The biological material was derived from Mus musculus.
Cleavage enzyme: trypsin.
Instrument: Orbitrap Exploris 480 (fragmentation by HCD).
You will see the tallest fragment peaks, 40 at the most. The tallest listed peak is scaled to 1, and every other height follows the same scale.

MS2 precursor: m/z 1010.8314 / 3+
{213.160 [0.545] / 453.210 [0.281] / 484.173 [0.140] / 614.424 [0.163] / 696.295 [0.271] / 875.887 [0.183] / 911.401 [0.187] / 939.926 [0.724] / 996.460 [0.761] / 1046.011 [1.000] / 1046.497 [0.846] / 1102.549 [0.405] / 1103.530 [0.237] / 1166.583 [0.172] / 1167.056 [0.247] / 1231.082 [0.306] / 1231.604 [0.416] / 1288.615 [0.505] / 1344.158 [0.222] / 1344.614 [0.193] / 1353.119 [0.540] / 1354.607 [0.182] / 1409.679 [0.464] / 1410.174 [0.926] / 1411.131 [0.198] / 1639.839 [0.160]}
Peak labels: 453.21 = y_3 +YDR, 696.30 = y_5 +QD, 875.89 = y_14(2+), 911.40 = y_15(2+) +A, 939.93 = y_16(2+) +G, 996.46 = y_17(2+) +L, 1046.01 = y_18(2+) +V, 1102.55 = y_19(2+) +L, 1166.58 = y_20(2+) +Q, 1231.08 = y_21(2+) +E, 1288.62 = y_22(2+) +D, 1353.12 = y_23(2+) +E, 1409.68 = y_24(2+) +I, 213.16 = b_2 +VI, 1344.61 = y_23-17(2+), 1410.17 = y_24(2+)+i
Candidate peptides:
1) VIIEDEQLVLGASQEPVGRWDQDYDR 99%
Elemental formula: C132H204N36O46
Theoretical neutral mass: 3029.4730 Da
Error: -0.2 ppm
Protein match: Twinfilin-2 (Twf2, Q9Z0P5)
Residues: 30-55
Observed mass: 3029.472 Da